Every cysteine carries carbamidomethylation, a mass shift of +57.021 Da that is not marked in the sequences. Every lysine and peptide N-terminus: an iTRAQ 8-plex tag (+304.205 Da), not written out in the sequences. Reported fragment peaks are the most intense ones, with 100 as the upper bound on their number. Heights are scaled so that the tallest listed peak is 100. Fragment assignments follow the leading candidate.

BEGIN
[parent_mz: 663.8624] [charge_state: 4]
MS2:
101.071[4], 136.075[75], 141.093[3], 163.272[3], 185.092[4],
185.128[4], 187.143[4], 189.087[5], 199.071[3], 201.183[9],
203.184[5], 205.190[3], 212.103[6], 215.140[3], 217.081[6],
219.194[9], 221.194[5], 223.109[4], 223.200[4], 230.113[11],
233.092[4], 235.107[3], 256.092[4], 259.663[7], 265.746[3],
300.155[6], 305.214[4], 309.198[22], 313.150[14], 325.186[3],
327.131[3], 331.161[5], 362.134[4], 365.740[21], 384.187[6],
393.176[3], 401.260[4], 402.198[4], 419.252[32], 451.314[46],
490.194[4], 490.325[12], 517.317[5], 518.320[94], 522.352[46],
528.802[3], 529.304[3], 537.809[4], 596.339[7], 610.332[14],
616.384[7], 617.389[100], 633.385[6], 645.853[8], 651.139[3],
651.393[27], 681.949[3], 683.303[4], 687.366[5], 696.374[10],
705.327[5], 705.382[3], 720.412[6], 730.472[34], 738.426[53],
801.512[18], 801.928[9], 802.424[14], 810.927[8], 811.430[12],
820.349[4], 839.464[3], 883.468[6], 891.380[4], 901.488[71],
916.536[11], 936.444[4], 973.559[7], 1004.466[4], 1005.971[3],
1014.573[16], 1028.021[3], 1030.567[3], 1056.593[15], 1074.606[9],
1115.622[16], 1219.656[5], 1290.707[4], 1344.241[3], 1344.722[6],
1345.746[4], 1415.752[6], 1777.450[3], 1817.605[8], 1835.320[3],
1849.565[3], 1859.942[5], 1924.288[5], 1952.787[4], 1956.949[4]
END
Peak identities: 451.314 (y1), 522.352 (y2), 651.393 (y3), 738.426 (y4), 901.488 (y5), 1014.573 (y6), 1115.622 (y7), 1344.722 (y9), 1415.752 (y10), 419.252 (b1), 518.320 (b2), 617.389 (b3), 730.472 (b4), 801.512 (b5), 916.536 (b6), 973.559 (b7), 1074.606 (b8), 633.385 (y3-H2O), 720.412 (y4-H2O), 1056.593 (b8-H2O), 1219.656 (b9-H2O), 490.325 (a2), 185.128 (internal LA), 187.143 (internal TI-CO), 189.087 (internal SE-CO), 199.071 (internal SE-H2O), 212.103 (internal TQ-H2O), 215.140 (internal TI), 217.081 (internal SE), 230.113 (internal TQ), 235.107 (internal YA), 300.155 (internal LAD), 313.150 (internal TQT-H2O), 331.161 (internal TQT), 393.176 (internal GTYA), 402.198 (internal ATQT), 101.071 (immonium Q), 136.075 (immonium Y), 305.214 (tag ion), 1345.746 (y9 isotope)
Sequence: NVVLADGTYATQTIYSEAK (very high)
Mass error: -2.4 ppm
Intensity explained: 70%
Neutral mass: 2651.420 Da

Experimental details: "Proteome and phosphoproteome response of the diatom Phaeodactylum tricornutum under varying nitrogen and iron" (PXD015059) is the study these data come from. The sample under study is from Phaeodactylum tricornutum. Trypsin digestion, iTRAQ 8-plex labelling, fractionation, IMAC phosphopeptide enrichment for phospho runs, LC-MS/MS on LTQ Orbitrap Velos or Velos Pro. Sample details: material: cells; fraction: fraction 1. Acquired on LTQ Orbitrap Velos.